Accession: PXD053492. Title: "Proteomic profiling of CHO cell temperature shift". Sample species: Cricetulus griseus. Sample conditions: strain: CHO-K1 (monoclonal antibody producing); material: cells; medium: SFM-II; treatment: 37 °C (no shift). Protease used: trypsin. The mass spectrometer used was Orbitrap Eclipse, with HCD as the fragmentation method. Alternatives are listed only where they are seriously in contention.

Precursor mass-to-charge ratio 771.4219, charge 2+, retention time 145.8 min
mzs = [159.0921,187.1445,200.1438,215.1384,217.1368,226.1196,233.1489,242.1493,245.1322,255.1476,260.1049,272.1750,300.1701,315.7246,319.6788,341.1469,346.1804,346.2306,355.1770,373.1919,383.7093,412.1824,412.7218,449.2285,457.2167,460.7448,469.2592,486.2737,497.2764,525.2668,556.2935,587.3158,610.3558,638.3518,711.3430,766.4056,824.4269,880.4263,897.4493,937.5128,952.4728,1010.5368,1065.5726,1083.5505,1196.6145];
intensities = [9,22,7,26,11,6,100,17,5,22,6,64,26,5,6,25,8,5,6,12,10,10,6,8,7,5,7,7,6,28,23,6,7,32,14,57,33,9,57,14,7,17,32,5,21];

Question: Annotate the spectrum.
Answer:
- W immonium, 159.0921
- y2-H2O, 215.1384
- int MI-CO, 217.1368
- int PAG, 226.1196
- y2, 233.1489
- int LQ, 242.1493
- int MI, 245.1322
- int QM, 260.1049
- a2, 272.1750
- b2, 300.1701
- int PAGD, 341.1469
- int MIT, 346.1804
- y3, 346.2306
- int LQM, 373.1919
- int PAGDA, 412.1824
- int LLQM, 486.2737
- int PAGDAL, 525.2668
- y5-H2O, 587.3158
- b7, 711.3430
- b8, 824.4269
- b9, 937.5128
- b10, 1065.5726
- b11, 1196.6145

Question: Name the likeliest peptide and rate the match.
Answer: WLPAGDALLQMITI
Posterior probability: 99%

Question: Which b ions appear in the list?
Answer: b2, b7, b8, b9, b10 and b11.